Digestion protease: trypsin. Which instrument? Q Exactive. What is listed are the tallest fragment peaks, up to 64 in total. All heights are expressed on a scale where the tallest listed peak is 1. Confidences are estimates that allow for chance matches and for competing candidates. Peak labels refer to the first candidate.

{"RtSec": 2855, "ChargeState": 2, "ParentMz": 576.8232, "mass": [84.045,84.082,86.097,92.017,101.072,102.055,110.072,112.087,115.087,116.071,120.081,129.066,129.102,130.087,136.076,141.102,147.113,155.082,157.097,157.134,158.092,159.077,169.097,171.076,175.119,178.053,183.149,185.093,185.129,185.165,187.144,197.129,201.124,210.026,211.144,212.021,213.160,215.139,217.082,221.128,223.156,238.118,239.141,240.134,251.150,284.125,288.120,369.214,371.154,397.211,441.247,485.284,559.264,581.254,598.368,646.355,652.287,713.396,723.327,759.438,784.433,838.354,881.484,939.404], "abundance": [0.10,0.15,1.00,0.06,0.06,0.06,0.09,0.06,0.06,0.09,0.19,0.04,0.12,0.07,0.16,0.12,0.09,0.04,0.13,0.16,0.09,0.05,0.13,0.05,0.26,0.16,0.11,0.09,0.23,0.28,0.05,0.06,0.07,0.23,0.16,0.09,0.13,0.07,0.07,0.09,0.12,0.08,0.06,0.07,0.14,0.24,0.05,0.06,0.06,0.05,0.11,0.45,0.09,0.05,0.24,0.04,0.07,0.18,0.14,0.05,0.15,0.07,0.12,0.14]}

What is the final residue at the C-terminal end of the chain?
Arginine [R].

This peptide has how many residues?
Peptide length = 12 residues.

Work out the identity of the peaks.
175.119 -> y1 +R | 485.284 -> y5 | 598.368 -> y6 +L | 713.396 -> y7 +D | 784.433 -> y8 +A | 881.484 -> y9 +P | 441.247 -> y9++ | 185.129 -> b2 +LA | 369.214 -> b4 +SP | 158.092 -> y1-NH3 | 157.134 -> a2 | 240.134 -> int. PAA | 284.125 -> int. PAD | 371.154 -> int. SPAD | 397.211 -> int. PADL | 86.097 -> immonium L/I | 112.087 -> immonium R-NH3

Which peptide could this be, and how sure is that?
1. LASPADLPAAAR: 0.99

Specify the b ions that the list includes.
b2 and b4.